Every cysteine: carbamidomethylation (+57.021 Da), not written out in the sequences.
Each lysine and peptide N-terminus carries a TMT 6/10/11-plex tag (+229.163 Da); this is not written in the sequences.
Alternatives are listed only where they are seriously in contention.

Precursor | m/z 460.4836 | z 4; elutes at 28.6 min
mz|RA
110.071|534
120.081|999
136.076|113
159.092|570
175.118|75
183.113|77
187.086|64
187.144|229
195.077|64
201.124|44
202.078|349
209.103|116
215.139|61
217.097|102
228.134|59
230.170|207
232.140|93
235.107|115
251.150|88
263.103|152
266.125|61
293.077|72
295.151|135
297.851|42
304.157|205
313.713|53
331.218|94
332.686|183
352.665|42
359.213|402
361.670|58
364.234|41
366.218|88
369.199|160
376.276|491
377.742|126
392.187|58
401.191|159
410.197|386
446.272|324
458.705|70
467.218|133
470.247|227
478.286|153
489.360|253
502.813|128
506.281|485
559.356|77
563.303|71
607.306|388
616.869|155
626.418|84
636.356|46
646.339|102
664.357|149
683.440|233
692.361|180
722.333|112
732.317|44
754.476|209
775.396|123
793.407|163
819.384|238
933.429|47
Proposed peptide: EFWTLNPDHTHGR
Match probability: 99%
Also possible: none found
Formula: C80[13C]4H120N23[15N]O23
Error: -0.5 ppm
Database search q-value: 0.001
Neutral mass: 1837.905 Da
Annotated peaks:
mz,ion
110.071,imm(H)
120.081,imm(F)
159.092,imm(W)
175.118,y1
187.144,TL-CO internal
215.139,TL internal
228.134,LN internal
230.170,cleaved tag
232.140,y2
295.151,y5-H2O(2+)
304.157,y5(2+)
331.218,a1
352.665,y6-H2O(2+)
359.213,b1
361.670,y6(2+)
369.199,y3
401.191,y7-H2O(2+)
410.197,y7(2+)
458.705,y8-NH3(2+)
467.218,y8(2+)
470.247,y4
478.286,a2
506.281,b2
607.306,y5
692.361,b3
722.333,y6
775.396,b4-H2O
793.407,b4
819.384,y7
933.429,y8

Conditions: Organism: Chryseobacterium sp. P567. The peptides result from digestion with trypsin. Data were collected with HCD fragmentation on Orbitrap Exploris 480.